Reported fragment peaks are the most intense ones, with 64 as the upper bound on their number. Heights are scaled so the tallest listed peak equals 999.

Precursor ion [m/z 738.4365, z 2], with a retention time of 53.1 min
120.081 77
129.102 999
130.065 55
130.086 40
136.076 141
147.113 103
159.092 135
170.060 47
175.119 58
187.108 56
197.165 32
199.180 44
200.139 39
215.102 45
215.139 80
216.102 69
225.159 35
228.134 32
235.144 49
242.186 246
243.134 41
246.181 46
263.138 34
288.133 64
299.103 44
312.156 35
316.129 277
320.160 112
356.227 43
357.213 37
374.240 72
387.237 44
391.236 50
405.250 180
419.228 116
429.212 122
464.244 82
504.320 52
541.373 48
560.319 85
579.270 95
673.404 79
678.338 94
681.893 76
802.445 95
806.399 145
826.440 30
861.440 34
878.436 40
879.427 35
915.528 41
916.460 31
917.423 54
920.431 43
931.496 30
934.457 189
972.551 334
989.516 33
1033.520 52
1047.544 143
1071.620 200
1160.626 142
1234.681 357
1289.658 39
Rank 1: LKYVGIELWQVK
Assignment confidence: 65%
Close rivals: LKYVGLELWQVK (35%)
Mass alone cannot separate the I and L versions.
What each peak is under the best match:
- y1-H2O, 129.10
- y1-NH3, 130.09
- imm Y, 136.08
- y1, 147.11
- imm W, 159.09
- b2-NH3, 225.16
- b2, 242.19
- y2, 246.18
- int. YVG, 320.16
- y3-H2O, 356.23
- y3-NH3, 357.21
- y3, 374.24
- b3-H2O, 387.24
- int. KYV, 391.24
- b3, 405.25
- b4, 504.32
- y4, 560.32
- y5, 673.40
- y11++, 681.89
- y6, 802.45
- y7, 915.53
- y8, 972.55
- y9, 1071.62
- y10, 1234.68
Probable co-eluting peptide: WELLQQVDTSTR (2+), giving y1 175.12, b2 316.13, b3 429.21, y4 464.24, y5 579.27, y6 678.34, y7 806.40, y8 934.46, y9 1047.54, y10 1160.63

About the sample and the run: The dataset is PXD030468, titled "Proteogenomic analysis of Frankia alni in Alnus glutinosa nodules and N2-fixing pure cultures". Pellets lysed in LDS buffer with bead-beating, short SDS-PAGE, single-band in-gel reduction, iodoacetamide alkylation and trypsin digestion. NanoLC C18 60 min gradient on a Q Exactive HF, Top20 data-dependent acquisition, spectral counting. Conditions of this sample: organism: Frankia alni; strain: ACN14a. Digestion was done with trypsin. Acquisition was done on Q Exactive HF.